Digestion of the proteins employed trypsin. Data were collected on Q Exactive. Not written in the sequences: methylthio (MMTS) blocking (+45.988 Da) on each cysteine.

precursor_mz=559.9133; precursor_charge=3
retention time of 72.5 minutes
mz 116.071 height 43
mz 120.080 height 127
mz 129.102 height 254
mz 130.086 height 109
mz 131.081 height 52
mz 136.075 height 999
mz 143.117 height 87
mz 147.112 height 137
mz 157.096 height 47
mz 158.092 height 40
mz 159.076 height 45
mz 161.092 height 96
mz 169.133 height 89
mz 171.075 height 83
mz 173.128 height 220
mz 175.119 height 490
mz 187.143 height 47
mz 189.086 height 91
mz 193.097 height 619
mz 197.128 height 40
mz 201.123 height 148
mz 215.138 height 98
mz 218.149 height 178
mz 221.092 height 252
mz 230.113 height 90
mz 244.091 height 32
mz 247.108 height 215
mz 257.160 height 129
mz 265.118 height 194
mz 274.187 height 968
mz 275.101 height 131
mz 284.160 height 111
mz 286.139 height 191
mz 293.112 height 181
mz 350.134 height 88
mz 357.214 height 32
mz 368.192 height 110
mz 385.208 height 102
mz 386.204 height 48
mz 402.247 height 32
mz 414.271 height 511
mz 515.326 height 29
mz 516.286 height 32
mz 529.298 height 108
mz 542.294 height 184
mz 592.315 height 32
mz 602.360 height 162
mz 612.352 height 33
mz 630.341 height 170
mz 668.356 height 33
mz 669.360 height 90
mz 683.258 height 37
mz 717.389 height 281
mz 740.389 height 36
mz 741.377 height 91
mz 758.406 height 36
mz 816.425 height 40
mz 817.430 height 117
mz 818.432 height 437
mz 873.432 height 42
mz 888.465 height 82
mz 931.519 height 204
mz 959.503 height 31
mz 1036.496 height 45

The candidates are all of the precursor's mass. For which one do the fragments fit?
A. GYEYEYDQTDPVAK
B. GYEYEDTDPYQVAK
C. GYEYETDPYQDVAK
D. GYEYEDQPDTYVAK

A fits best.

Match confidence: near certain
Ion assignments: 129.102 [y1-H2O], 130.086 [y1-NH3], 136.075 [immonium Y], 147.112 [y1], 193.097 [a2], 201.123 [y2-NH3], 218.149 [y2], 221.092 [b2], 350.134 [b3], 414.271 [y4], 529.298 [y5], 630.341 [y6], 740.389 [y7-H2O], 741.377 [y7-NH3], 758.406 [y7], 873.432 [y8], 1036.496 [y9]